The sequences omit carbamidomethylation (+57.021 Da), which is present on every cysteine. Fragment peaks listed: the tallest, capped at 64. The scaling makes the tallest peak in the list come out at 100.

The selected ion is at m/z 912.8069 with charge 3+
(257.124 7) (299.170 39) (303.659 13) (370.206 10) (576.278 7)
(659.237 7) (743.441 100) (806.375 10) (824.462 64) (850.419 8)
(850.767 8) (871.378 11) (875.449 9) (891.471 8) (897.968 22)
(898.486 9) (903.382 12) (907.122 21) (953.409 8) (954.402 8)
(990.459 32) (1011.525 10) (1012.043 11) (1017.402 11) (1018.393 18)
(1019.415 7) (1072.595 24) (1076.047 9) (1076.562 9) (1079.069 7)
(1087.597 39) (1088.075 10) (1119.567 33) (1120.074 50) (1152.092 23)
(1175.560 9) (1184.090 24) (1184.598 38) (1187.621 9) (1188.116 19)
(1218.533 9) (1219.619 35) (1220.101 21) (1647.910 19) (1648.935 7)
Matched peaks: 743.441 = y7 | 1072.595 = y10 +NSK | 1647.910 = y15 | 824.462 = y15^2 | 897.968 = y16^2 +M[Oxidation] | 1011.525 = y18^2 +NL | 1076.047 = y19^2 +E | 1119.567 = y20^2 +S | 1184.090 = y21^2 +E | 1219.619 = y22^2 +A | 299.170 = b3 +LGQ | 370.206 = b4 +A | 1152.092 = y21-CH4SO^2 | 1175.560 = y21-NH3^2 | 891.471 = precursor-CH4SO^3 | 907.122 = precursor-NH3^3 | 257.124 = int(GQA) | 1120.074 = y20^2 M+1 | 1184.598 = y21^2 M+1
First choice: LGQAESENLM[Oxidation]PHDLINSKPISSAIR
Confidence in the match: 90%
Not ruled out: none close
PTMs: oxidation on M10 | Calculated monoisotopic mass: 2735.3912 Da | Mass error: +2.8 ppm | Bond coverage: 9 of 24 | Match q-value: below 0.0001 | Order not shown by the fragments: L1-Q3, N8-L9, P11-I15, N16-K18, P19-R25

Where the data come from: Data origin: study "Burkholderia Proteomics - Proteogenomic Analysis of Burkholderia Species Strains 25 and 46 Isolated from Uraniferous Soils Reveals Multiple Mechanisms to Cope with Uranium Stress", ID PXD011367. Species of origin: Burkholderia sp. H5.7(2011). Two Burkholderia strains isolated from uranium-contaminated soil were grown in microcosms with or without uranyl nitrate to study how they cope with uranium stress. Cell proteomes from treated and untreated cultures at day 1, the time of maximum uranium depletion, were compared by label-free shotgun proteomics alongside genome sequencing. Sample conditions: strain: SRS-46; genome: SAMN08567954; material: cells; treatment: untreated (no uranium); dose: 0 µM uranium; time: 1 day; medium: 4 M medium with 0.04% yeast extract. Proteolysis: trypsin. Spectrometer: Q Exactive.